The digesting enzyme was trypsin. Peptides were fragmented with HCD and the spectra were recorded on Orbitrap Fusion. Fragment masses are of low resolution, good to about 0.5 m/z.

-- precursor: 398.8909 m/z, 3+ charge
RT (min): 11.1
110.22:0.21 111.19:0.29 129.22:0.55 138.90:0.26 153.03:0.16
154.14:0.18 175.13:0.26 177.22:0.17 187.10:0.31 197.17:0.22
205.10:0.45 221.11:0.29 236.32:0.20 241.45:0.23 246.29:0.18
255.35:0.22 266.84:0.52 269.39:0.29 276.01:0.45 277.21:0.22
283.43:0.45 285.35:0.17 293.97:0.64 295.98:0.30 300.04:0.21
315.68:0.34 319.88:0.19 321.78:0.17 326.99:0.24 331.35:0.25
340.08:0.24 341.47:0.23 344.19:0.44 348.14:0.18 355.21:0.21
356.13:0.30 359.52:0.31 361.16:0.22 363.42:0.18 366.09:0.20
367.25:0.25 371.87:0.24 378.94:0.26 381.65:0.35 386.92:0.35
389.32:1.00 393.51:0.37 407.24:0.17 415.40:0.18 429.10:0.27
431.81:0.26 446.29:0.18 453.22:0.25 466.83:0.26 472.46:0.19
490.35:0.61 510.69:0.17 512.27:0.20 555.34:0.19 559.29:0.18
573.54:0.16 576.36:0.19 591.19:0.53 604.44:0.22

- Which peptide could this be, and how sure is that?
  GFRKDTTLTR
ID confidence: high
Also possible: none

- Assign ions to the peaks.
  m/z 175.13: y1
m/z 276.01: y2
m/z 389.32: y3
m/z 490.35: y4
m/z 591.19: y5
m/z 205.10: b2
m/z 361.16: b3
m/z 604.44: b5
m/z 510.69: b9^2

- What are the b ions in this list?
  b2, b3, b5 and b9.

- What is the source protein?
  DNA-directed RNA polymerase subunit beta (rpoB, A9W8N8), residues 997 to 1006.